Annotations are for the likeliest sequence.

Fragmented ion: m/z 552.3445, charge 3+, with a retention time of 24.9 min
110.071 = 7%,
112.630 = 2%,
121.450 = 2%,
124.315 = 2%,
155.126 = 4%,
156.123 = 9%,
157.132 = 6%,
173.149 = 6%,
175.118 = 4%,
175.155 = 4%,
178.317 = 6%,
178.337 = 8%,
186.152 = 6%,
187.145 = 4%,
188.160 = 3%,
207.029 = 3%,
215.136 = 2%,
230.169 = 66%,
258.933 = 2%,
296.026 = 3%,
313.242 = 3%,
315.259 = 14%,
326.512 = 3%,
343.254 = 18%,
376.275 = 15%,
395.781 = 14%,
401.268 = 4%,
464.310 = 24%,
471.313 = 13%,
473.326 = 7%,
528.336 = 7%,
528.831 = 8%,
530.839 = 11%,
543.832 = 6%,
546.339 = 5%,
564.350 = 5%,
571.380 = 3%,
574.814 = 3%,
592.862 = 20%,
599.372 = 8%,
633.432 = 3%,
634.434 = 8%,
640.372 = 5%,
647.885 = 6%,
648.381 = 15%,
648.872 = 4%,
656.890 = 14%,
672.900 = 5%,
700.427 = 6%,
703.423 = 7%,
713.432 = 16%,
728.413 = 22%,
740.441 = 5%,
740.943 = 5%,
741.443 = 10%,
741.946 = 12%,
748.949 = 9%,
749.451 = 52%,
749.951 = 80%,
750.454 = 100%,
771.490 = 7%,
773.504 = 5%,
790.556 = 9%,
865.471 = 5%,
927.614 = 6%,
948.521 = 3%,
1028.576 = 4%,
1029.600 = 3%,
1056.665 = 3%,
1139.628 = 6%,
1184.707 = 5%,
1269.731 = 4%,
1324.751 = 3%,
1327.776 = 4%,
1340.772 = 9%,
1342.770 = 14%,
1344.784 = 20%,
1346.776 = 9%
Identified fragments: y(1) +K[TMT6plex] at 376.28 | y(3) +GK[TMT6plex] at 790.56 | y(3)^2 at 395.78 | y(4) +H at 927.61 | y(4)^2 at 464.31 | y(5) +E at 1056.67 | y(5)^2 at 528.83 | y(6)^2 +A at 564.35 | y(7) +G at 1184.71 | y(7)^2 at 592.86 | y(8)^2 +Q at 656.89 | b(1) +[TMT6plex]-L at 343.25 | b(2) +Q at 471.31 | b(3) +G at 528.34 | b(4) +A at 599.37 | b(5) +E at 728.41 | b(6) +H at 865.47 | y(8)-H2O^2 at 647.89 | y(8)-NH3^2 at 648.38 | a(1) at 315.26 | a(4) at 571.38 | parent-H2O^3 at 546.34 | Imm-H at 110.07 | tag ion at 230.17
Interpretation: [TMT6plex]-LQGAEHGK[TMT6plex]K[TMT6plex] 0.99
Mods: a TMT 6/10/11-plex tag on the N-terminus, a TMT 6/10/11-plex tag on K8 and a TMT 6/10/11-plex tag on K9
Formula: C65[13C]12H130N17[15N]3O19
Monoisotopic mass: 1654.0135 Da
Share of listed intensity explained: 37%
Backbone bonds with an ion: 7 of 8
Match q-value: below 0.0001
Protein's organism: Homo sapiens
Observed mass: 1654.012 Da
Order taken from the database: G7-K8

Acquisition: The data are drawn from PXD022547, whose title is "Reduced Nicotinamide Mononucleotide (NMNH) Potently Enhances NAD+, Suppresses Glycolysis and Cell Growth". Sample source (organism): Homo sapiens. Experimental condition: material: cultured cells. Enzymatic digestion was performed using trypsin. Fragmentation by HCD; spectra measured on Orbitrap Fusion Lumos.